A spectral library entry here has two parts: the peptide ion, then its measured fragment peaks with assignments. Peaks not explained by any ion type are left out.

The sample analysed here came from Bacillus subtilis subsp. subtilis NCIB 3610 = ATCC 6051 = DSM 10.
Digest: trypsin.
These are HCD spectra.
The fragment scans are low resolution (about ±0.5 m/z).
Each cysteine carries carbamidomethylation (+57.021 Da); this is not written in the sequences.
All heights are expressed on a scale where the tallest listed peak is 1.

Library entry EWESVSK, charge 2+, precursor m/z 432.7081
ion at 216.20, 0.19 y2-H2O | ion at 234.21, 1.00 y2 | ion at 288.13, 0.18 a2 | ion at 298.10, 0.74 b2-H2O |
ion at 333.28, 0.28 y3 | ion at 402.21, 0.09 y4-H2O | ion at 420.19, 0.84 y4 | ion at 421.08, 0.15 y4 M+1 |
ion at 427.11, 0.10 b3-H2O | ion at 428.08, 0.04 b3-H2O M+1 | ion at 549.17, 0.79 y5 | ion at 550.14, 0.15 y5 M+1 |
ion at 735.34, 0.05 y6
Reliability: almost certain, 99%